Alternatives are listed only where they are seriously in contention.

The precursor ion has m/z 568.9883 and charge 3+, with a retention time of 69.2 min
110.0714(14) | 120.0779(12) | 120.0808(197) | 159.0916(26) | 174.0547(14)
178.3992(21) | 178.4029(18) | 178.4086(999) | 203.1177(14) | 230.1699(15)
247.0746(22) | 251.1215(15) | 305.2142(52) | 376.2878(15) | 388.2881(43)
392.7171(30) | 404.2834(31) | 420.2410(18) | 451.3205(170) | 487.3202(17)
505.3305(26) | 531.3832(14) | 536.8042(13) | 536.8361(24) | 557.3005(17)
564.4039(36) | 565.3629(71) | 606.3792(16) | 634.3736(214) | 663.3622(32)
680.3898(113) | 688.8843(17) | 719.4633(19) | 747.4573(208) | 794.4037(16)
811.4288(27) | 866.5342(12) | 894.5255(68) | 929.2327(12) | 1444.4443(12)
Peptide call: [TMTpro]-VTELFMDNK[TMTpro]
Conf.: 0.99
PTMs: a TMTpro tag on the N-terminus and a TMTpro tag on K9
Theoretical neutral mass: 1703.9413 Da
Mass error: +1.0 ppm
Share of listed intensity explained: 49%
Bonds covered: 8 of 8
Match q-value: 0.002
Source protein: Kinesin-like protein KIF11 (KIF11, P52732)
Residues: 436-444
Measured neutral mass: 1703.943 Da
Peak assignments: 120.0808 (imm(F)), 247.0746 (internal-MD), 305.2142 (cleaved tag), 376.2878 (a1), 404.2834 (b1), 451.3205 (y1), 487.3202 (b2-H2O), 505.3305 (b2), 565.3629 (y2), 606.3792 (a3), 634.3736 (b3), 663.3622 (y3-NH3), 680.3898 (y3), 719.4633 (a4), 747.4573 (b4), 794.4037 (y4-NH3), 811.4288 (y4), 866.5342 (a5), 894.5255 (b5)

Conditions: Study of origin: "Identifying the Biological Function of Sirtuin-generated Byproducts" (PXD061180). Origin (species): Homo sapiens. Sample conditions: strain: HCT116; material: cell lysate; extract: soluble fraction after 48-58 °C heat gradient; multiplexed treatments: water control, O-acetyl-ADP-ribose, ADP-ribose, nicotinamide, NAD, AMP (1 mM each). The peptides result from digestion with trypsin. Which instrument and fragmentation? Orbitrap Fusion Lumos and HCD.